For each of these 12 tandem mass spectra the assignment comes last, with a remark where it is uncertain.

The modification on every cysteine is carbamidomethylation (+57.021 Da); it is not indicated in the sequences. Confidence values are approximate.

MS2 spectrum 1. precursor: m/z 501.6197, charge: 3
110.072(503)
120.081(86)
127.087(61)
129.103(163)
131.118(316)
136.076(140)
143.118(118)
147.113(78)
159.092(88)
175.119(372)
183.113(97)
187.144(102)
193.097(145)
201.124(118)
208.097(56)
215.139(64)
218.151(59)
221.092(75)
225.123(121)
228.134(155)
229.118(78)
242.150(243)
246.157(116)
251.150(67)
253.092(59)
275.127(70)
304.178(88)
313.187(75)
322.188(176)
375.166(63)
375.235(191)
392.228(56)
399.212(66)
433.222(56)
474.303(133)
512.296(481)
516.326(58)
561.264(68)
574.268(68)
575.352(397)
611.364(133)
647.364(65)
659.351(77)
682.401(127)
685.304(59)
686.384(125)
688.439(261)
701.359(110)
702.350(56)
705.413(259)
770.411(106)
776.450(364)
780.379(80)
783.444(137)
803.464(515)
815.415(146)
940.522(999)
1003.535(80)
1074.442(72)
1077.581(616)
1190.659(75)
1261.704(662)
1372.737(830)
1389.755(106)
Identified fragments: 175.119 [y1]; 375.235 [y3]; 474.303 [y4]; 575.352 [y5]; 688.439 [y6]; 803.464 [y7]; 940.522 [y8]; 1077.581 [y9]; 1190.659 [y10]; 1261.704 [y11]; 1389.755 [y12]; 242.150 [b2]; 313.187 [b3]; 815.415 [b7]; 1372.737 [y12-NH3]; 686.384 [y12-H2O++]; 225.123 [b2-NH3]; 183.113 [int. TV-H2O]; 187.144 [int. IT-CO]; 201.124 [int. TV]; 215.139 [int. IT]; 229.118 [int. DI]; 251.150 [int. LH]; 253.092 [int. HD]; 275.127 [int. HH]; 322.188 [int. ALH]; 110.072 [imm H]
First choice: LQALHHDITVVTR
Chance of being right: 0.99
PTMs: none | Precursor mass error: +0.5 ppm | Cleavages seen: 11 of 12 | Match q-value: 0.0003 | Observed mass: 1501.837 Da

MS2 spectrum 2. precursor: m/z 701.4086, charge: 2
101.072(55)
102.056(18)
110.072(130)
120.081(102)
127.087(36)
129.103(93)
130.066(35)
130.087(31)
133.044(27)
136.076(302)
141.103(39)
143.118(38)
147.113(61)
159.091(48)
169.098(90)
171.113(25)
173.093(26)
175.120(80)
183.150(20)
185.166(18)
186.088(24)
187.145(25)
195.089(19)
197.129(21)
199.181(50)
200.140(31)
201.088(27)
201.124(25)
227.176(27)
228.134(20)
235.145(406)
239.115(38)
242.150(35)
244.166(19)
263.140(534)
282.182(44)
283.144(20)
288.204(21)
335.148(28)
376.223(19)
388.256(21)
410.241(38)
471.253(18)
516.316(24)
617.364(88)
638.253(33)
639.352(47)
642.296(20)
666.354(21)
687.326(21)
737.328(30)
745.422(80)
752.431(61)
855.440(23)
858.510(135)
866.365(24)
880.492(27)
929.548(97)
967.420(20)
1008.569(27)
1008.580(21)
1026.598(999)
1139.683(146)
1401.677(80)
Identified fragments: 147.113 [y1]; 388.256 [y3]; 516.316 [y4]; 617.364 [y5]; 745.422 [y6]; 858.510 [y7]; 929.548 [y8]; 1026.598 [y9]; 1139.683 [y10]; 263.140 [b2]; 376.223 [b3]; 129.103 [y1-H2O]; 130.087 [y1-NH3]; 1008.580 [y9-H2O]; 235.145 [a2]; 141.103 [int. PA-CO]; 169.098 [int. PA]; 242.150 [int. LQ]; 282.182 [int. LPA]; 410.241 [int. PALQ]; 639.352 [int. PALQTQ]; 101.072 [imm Q]; 136.076 [imm Y]
First choice: YVLPALQTQLQK
Chance of being right: 0.99
PTMs: none | Precursor mass error: -0.1 ppm | Cleavages seen: 9 of 11 | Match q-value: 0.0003 | Observed mass: 1400.803 Da

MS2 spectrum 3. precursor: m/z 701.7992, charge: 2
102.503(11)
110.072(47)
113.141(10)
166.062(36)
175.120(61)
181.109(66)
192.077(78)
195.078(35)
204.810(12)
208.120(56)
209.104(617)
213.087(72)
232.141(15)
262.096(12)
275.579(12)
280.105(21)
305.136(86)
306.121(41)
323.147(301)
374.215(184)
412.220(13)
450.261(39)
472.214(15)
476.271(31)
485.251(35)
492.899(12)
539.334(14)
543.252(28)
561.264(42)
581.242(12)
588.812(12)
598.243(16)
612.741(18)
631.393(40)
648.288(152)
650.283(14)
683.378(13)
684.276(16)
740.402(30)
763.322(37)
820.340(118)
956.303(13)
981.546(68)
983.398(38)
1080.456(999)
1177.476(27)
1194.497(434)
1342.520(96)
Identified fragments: 175.120 [y1]; 232.141 [y2]; 648.288 [y6]; 763.322 [y7]; 820.340 [y8]; 983.398 [y9]; 1080.456 [y10]; 1194.497 [y11]; 209.104 [b2]; 323.147 [b3]; 1177.476 [y11-NH3]; 305.136 [b3-H2O]; 306.121 [b3-NH3]; 181.109 [a2]; 110.072 [imm H]
First choice: AHNPYGDGQACGR
Chance of being right: 0.99
PTMs: only the fixed ones | Precursor mass error: -0.4 ppm | Cleavages seen: 8 of 12 | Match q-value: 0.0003 | Observed mass: 1401.584 Da

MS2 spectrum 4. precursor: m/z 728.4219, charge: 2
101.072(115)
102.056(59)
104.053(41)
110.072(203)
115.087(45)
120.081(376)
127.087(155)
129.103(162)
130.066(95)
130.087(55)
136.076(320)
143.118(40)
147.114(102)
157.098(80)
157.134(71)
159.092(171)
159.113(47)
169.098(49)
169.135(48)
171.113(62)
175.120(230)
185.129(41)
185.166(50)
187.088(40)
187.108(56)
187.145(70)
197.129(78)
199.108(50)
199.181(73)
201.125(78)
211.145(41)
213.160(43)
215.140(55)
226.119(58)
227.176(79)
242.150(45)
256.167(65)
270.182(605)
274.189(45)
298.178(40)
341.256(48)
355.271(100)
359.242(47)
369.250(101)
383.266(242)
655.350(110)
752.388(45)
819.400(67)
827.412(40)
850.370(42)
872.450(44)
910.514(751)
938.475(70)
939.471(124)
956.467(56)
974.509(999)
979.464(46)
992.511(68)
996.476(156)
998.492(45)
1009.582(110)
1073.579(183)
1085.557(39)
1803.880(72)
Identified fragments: 175.120 [y1]; 974.509 [y8]; 1073.579 [y9]; 157.098 [b2]; 270.182 [b3]; 383.266 [b4]; 910.514 [y8-CH4SO]; 1009.582 [y9-CH4SO]; 129.103 [a2]; 355.271 [a4]; 101.072 [imm Q]; 104.053 [imm M]
First choice: GVLIVPVNTLM[Oxidation]QR
Chance of being right: 0.90
PTMs: oxidation on M11 | Precursor mass error: +0.9 ppm | Cleavages seen: 5 of 12 | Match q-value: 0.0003 | Observed mass: 1454.829 Da

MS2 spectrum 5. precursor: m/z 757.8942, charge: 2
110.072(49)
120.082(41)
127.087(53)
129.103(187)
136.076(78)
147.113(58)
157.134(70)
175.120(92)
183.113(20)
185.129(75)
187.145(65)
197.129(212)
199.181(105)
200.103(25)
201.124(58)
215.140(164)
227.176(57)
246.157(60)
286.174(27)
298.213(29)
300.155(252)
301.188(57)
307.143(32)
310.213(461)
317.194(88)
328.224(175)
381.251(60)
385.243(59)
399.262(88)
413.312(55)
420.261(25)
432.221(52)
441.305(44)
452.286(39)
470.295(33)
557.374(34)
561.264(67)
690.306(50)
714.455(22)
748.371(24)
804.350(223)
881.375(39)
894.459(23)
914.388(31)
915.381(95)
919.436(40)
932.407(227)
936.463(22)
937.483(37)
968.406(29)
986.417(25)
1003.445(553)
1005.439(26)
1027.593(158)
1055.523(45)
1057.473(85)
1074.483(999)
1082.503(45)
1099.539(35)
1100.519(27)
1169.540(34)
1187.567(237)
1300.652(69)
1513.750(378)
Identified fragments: 175.120 [y1]; 246.157 [y2]; 317.194 [y3]; 432.221 [y4]; 561.264 [y5]; 690.306 [y6]; 804.350 [y7]; 932.407 [y8]; 1003.445 [y9]; 1074.483 [y10]; 1187.567 [y11]; 1300.652 [y12]; 215.140 [b2]; 328.224 [b3]; 441.305 [b4]; 915.381 [y8-NH3]; 986.417 [y9-NH3]; 197.129 [b2-H2O]; 310.213 [b3-H2O]; 187.145 [a2]; 413.312 [a4]; 157.134 [int. IA-CO]; 185.129 [int. IA]; 199.181 [int. LI-CO]; 200.103 [int. AQ]; 227.176 [int. LI]; 298.213 [int. LIA]; 399.262 [int. TLIA]
First choice: ITLIAAQNEEDAAR
Chance of being right: 0.99
PTMs: none | Precursor mass error: +0.1 ppm | Cleavages seen: 12 of 13 | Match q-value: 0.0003 | Observed mass: 1513.774 Da

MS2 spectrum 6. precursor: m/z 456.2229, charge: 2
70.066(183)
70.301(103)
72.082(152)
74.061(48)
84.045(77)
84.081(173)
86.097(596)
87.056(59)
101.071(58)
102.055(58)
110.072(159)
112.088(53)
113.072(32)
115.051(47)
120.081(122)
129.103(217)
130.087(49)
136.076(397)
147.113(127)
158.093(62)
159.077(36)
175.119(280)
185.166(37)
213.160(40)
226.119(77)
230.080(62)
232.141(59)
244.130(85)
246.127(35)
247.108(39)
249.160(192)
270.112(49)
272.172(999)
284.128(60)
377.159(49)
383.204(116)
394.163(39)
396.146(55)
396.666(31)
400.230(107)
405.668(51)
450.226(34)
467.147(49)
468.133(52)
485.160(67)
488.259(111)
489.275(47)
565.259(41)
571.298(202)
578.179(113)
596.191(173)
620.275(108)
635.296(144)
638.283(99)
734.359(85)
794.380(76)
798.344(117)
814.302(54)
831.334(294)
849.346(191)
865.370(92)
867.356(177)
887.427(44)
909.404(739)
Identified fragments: 175.119 [y1]; 232.141 [y2]; 488.259 [y4]; 635.296 [y5]; 158.093 [y1-NH3]; 571.298 [y5-CH4SO]; 734.359 [y6-CH4SO]; 249.160 [a2]; 84.045 [imm Q-NH3]; 86.097 [imm L/I]; 101.071 [imm Q]; 112.088 [imm R-NH3]; 136.076 [imm Y]
First choice: LYM[Oxidation]QQGR
Chance of being right: 0.50
Other candidates: IYM[Oxidation]QQGR - 0.50
The sequence fits with Ile and with Leu.
Observed mass: 910.431 Da

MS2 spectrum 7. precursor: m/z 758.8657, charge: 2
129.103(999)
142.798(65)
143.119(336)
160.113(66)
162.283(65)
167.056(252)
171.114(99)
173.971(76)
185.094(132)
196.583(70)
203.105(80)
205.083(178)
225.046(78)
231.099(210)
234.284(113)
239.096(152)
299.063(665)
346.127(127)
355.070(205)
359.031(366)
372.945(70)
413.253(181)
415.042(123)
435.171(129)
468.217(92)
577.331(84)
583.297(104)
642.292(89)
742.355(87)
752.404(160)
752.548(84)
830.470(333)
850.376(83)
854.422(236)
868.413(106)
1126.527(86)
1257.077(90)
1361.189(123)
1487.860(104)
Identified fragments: 205.083 [y2]; 435.171 [y4]; 171.114 [b2]; 413.253 [b4]; 752.404 [b7]; 143.119 [a2]
First choice: AVKNPNQQTTTEDA
Chance of being right: 0.90
PTMs: none | Precursor mass error: +0.2 ppm | Cleavages seen: 5 of 13 | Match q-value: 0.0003 | Observed mass: 1515.717 Da

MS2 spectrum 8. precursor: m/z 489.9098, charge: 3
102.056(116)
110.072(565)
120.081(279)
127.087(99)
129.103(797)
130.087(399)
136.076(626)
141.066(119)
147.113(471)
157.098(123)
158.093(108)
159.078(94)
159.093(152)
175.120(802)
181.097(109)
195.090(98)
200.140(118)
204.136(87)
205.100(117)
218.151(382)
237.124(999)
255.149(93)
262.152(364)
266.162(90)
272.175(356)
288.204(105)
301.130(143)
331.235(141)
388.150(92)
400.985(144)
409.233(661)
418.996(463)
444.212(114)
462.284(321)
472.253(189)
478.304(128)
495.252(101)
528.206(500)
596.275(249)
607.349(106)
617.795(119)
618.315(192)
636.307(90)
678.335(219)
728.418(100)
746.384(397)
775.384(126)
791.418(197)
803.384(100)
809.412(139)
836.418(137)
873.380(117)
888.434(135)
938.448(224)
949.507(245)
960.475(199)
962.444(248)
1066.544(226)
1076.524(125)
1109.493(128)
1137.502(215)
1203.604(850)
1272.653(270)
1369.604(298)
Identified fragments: 147.113 [y1]; 218.151 [y2]; 331.235 [y3]; 478.304 [y4]; 607.349 [y5]; 809.412 [y7]; 938.448 [y8]; 1066.544 [y9]; 1203.604 [y10]; 129.103 [y1-H2O]; 130.087 [y1-NH3]; 200.140 [y2-H2O]; 237.124 [a2]; 102.056 [imm E]; 110.072 [imm H]; 120.081 [imm F]; 136.076 [imm Y]
First choice: TYHKESDEFIAK
Chance of being right: 0.99
PTMs: none | Precursor mass error: +2.3 ppm | Cleavages seen: 9 of 11 | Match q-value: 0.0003 | Protein's organism: Enterobacter cloacae | Observed mass: 1466.708 Da

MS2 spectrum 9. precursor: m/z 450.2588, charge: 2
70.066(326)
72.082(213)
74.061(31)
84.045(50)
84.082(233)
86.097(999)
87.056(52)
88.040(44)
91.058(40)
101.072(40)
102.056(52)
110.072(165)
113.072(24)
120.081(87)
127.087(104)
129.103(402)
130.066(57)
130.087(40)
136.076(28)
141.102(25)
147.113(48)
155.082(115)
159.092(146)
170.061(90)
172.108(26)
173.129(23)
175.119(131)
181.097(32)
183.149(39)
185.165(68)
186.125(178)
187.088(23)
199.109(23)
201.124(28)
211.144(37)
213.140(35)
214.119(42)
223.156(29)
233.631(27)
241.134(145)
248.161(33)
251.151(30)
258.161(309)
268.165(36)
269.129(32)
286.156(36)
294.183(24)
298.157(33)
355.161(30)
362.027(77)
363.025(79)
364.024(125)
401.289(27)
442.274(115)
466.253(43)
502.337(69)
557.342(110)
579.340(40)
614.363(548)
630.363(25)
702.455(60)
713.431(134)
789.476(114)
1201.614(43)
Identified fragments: 175.119 [y1]; 557.342 [y5]; 614.363 [y6]; 713.431 [y7]; 286.156 [b2]; 442.274 [y4-H2O]; 258.161 [a2]; 127.087 [int. GP-CO]; 155.082 [int. GP]; 70.066 [imm P]; 72.082 [imm V]; 74.061 [imm T]; 86.097 [imm L/I]; 159.092 [imm W]
First choice: WVGPALTR
Chance of being right: 0.95
PTMs: none | Precursor mass error: +0.6 ppm | Cleavages seen: 4 of 7 | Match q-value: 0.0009 | Observed mass: 898.503 Da

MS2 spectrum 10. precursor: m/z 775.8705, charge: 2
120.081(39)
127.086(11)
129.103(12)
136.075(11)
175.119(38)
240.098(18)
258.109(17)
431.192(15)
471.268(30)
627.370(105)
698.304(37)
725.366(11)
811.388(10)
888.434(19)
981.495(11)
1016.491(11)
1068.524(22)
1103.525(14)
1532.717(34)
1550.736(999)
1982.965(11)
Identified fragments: 175.119 [y1]; 471.268 [y4]; 627.370 [y5]; 431.192 [b4]; 725.366 [y6-NH3]; 888.434 [y7-NH3]; 1016.491 [y8-NH3]; 1103.525 [y9-NH3]; 1550.736 [precursor]; 120.081 [imm F]; 136.075 [imm Y]
First choice: [Gln->pyro-Glu]-QTAFSQYDRPQAR
Chance of being right: 0.90
PTMs: cyclisation to pyroglutamate on the N-terminus | Precursor mass error: -0.6 ppm | Cleavages seen: 4 of 12 | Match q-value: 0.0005 | Observed mass: 1549.726 Da

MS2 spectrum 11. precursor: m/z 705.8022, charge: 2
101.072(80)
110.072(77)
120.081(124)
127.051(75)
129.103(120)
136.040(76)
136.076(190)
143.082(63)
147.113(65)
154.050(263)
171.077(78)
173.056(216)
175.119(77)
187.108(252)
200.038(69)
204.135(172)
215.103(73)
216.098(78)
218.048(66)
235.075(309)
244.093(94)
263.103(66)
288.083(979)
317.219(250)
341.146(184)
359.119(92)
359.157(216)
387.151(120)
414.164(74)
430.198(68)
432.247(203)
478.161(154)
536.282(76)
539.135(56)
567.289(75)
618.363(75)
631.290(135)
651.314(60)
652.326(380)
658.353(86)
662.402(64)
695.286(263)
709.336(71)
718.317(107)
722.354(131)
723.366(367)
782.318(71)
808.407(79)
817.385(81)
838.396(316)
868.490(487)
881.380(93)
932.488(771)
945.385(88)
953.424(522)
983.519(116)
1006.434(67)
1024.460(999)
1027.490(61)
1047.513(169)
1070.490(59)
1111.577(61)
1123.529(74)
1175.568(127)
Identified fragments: 147.113 [y1]; 204.135 [y2]; 317.219 [y3]; 432.247 [y4]; 652.326 [y6]; 723.366 [y7]; 838.396 [y8]; 953.424 [y9]; 1024.460 [y10]; 1123.529 [y11]; 173.056 [b2]; 288.083 [b3]; 387.151 [b4]; 129.103 [y1-H2O]; 187.108 [y2-NH3]; 359.157 [a4]; 215.103 [int. DV]; 244.093 [int. DAG]; 359.119 [int. DDAG]; 136.076 [imm Y]
First choice: GDDVADDAGYDLGK
Chance of being right: 0.99
PTMs: none | Precursor mass error: -3.4 ppm | Cleavages seen: 11 of 13 | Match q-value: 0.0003 | Observed mass: 1409.590 Da

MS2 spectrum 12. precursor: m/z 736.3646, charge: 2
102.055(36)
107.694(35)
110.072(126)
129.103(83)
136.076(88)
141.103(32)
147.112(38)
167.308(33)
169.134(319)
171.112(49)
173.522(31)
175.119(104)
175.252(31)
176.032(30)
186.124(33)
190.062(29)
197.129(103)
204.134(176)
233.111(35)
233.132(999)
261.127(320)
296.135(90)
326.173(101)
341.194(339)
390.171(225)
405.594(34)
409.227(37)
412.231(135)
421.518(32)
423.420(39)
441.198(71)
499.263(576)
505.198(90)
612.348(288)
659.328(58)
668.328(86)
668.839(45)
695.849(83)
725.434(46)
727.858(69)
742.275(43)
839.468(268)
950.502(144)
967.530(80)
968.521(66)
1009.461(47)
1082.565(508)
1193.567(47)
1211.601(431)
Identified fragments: 147.112 [y1]; 204.134 [y2]; 341.194 [y3]; 412.231 [y4]; 499.263 [y5]; 612.348 [y6]; 725.434 [y7]; 839.468 [y8]; 967.530 [y9]; 1082.565 [y10]; 1211.601 [y11]; 261.127 [b2]; 390.171 [b3]; 505.198 [b4]; 129.103 [y1-H2O]; 186.124 [y2-H2O]; 950.502 [y9-NH3]; 197.129 [b2-CH4SO]; 326.173 [b3-CH4SO]; 441.198 [b4-CH4SO]; 233.132 [a2]; 727.858 [precursor-NH3++]; 296.135 [int. SAH]; 102.055 [imm E]; 110.072 [imm H]
First choice: M[Oxidation]LEDQNLISAHGK
Chance of being right: 0.99
PTMs: oxidation on M1 | Precursor mass error: +0.7 ppm | Cleavages seen: 11 of 12 | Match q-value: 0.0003 | Protein's organism: Enterobacter cloacae | Observed mass: 1470.715 Da

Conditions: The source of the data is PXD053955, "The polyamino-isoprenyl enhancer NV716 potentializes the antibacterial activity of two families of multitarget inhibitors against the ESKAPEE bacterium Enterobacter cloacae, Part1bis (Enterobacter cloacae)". Sample source (organism): Enterobacter cloacae. The protein sample was treated with trypsin for digestion. Acquisition was done on Q Exactive Plus. Fragment peaks have been charge-reduced to 1+ wherever their charge could be determined.